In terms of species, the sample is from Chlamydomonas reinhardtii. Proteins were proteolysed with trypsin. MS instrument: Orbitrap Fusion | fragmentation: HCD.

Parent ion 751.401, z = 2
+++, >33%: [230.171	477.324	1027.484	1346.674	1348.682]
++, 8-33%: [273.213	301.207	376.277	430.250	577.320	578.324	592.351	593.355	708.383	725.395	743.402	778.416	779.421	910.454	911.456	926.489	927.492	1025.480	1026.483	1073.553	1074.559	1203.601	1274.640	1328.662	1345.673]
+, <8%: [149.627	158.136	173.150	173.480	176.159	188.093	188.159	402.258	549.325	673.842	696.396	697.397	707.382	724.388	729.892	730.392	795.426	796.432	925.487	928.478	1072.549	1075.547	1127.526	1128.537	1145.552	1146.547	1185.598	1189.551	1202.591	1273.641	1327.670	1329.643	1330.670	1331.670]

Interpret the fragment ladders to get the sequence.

Taking the precursor at m/z 751.401 with its charge of 2+, we get a neutral mass of 1500.787 Da.

y fragments, read from the C-terminus, starting with one water and one proton (19.018):
y1 376.277: +357.259 = K(+229.16)
y2 477.324: +101.047 = T
y3 592.351: +115.027 = D
y4 707.382: +115.031 = D
y5 778.416: +71.034 = A
y6 925.487: +147.071 = F
y7 1072.549: +147.062 = F
Interval from the last y ion to the full peptide (MH+): 429.25 = a gap that may be A + E, after taking off the terminal +229.16 (this step gives no order)

b ions, from the N-terminus, starting at a proton (1.007):
b1 301.207: +300.200 = A with the terminal +229.16
b2 430.250: +129.043 = E
b3 577.320: +147.070 = F
b4 724.388: +147.068 = F
b5 795.426: +71.038 = A
b6 910.454: +115.028 = D
b7 1025.480: +115.026 = D
Going from the last b ion to the whole peptide (MH+ minus water): 458.30 = a gap that may be K(+229.16) + T (this step gives no order)

matched_peptide = [+229.1629]-AEFFADDTK[+229.1629]; calculated_mass = 1500.787 Da.

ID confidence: very high, 99%
Identified fragments:
tag ion: 230.171
a1: 273.213
b1: 301.207
y1: 376.277
a2: 402.258
b2: 430.250
y2: 477.324
a3: 549.325
b3: 577.320
y3: 592.351
a4: 696.396
y4: 707.382
b4: 724.388
y5: 778.416
b5: 795.426
b6: 910.454
y6: 925.487
b7: 1025.480
y7: 1072.549